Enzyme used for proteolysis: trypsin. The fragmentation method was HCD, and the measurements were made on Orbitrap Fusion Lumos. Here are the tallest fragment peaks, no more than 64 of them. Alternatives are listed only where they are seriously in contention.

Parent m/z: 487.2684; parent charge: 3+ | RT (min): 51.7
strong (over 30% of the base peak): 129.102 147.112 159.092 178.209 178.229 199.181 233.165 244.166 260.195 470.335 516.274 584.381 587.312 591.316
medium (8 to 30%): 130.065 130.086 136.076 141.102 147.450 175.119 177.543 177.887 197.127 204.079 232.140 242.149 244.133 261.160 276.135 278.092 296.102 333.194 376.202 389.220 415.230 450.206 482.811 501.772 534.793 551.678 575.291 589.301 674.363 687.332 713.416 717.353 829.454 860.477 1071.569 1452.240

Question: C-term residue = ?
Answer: Lysine, symbol K.

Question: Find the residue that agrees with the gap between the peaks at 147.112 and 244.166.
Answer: A gap of 97.054 fits proline (P), residue mass 97.053.

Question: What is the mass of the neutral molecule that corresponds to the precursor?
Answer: Multiplying (m/z − 1.00728) by 3 gives a neutral mass of 1458.783 Da.

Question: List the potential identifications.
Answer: LFQLEK(gg)ATGNPK, probability 0.99

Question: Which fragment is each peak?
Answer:
129.10,y1-H2O
130.09,y1-NH3
147.11,y1
233.17,a2
244.17,y2
261.16,b2
389.22,b3
415.23,y4
516.27,y5
587.31,y6
591.32,y10-H2O(2+)
829.45,y7
1071.57,y9

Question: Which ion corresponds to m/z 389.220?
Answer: m/z 389.220 corresponds to b3, i.e. the first 3 residues (LFQ), charge 1+.

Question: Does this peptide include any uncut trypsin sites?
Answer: Count: 0.